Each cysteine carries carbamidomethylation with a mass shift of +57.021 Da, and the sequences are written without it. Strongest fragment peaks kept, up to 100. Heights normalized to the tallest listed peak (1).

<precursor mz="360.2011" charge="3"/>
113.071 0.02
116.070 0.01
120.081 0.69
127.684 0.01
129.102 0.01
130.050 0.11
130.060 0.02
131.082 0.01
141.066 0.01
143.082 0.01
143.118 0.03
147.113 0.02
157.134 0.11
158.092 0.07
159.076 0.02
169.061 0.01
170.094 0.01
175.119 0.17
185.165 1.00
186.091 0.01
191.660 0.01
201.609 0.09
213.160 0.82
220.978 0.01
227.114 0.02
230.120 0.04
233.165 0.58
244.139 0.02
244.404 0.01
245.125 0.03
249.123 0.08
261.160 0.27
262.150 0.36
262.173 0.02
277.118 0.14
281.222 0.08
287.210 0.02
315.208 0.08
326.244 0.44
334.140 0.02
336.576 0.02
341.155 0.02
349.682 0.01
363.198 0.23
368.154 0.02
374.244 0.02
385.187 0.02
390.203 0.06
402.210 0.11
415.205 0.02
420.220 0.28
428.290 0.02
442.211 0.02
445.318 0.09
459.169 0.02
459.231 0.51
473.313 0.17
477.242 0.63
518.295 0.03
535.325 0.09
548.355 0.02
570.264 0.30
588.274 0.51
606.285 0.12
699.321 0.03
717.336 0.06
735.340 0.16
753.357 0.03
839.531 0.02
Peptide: LVIFEGGTSR
Conf.: 99%
Other contenders: none
Calculated monoisotopic mass: 1077.5819 Da; Precursor error: -0.4 ppm; Matched intensity: 85%; From protein: Advillin (AVIL, O75366); Protein's organism: Homo sapiens; Residues the ladder does not order: L1-V2
Peaks accounted for: 175.12 -> y(1), 262.15 -> y(2), 363.20 -> y(3), 420.22 -> y(4), 477.24 -> y(5), 606.29 -> y(6), 753.36 -> y(7), 213.16 -> b(2), 326.24 -> b(3), 473.31 -> b(4), 158.09 -> y(1)-NH3, 244.14 -> y(2)-H2O, 245.13 -> y(2)-NH3, 402.21 -> y(4)-H2O, 201.61 -> y(4)-H2O^2+, 459.23 -> y(5)-H2O, 230.12 -> y(5)-H2O^2+, 588.27 -> y(6)-H2O, 735.34 -> y(7)-H2O, 185.17 -> a(2), 445.32 -> a(4), 131.08 -> int. GT-CO, 141.07 -> int. GT-H2O, 159.08 -> int. GT, 233.17 -> int. IF-CO, 249.12 -> int. FE-CO, 261.16 -> int. IF, 277.12 -> int. FE, 334.14 -> int. FEG, 390.20 -> int. IFE, 120.08 -> imm. F

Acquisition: The analysed material came from Homo sapiens. Protease used: trypsin. Precursor fragmentation: HCD.